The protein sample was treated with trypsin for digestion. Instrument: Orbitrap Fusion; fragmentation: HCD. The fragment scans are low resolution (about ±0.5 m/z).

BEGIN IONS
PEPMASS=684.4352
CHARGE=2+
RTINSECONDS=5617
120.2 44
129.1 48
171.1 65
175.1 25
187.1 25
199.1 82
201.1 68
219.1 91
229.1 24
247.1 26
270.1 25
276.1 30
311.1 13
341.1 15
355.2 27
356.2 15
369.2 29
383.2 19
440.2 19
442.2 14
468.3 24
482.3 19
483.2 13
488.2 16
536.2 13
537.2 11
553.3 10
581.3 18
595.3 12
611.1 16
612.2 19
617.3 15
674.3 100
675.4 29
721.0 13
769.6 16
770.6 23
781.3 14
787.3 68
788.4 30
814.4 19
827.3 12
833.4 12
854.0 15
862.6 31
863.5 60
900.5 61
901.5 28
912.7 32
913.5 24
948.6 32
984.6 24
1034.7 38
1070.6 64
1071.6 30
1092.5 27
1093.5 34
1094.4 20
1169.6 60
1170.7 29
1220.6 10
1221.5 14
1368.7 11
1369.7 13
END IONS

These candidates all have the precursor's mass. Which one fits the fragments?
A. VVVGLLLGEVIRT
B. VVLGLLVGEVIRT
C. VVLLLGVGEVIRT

Answer A: VVVGLLLGEVIRT. Ion matches (b and y): 15 for A, 11 for B and 9 for C.

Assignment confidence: 99%
Ions assigned: {"y1": 120.2, "y2": 276.1, "y4": 488.2, "y5": 617.3, "y6": 674.3, "y7": 787.3, "y8": 900.5, "y10": 1070.6, "y10²⁺": 536.2, "y11": 1169.6, "b2": 199.1, "b4": 355.2, "b5": 468.3, "b6": 581.3, "a2": 171.1, "a3": 270.1, "a5": 440.2, "y7 isotope": 788.4, "y8 isotope": 901.5, "y10 isotope": 1071.6, "y11 isotope": 1170.7}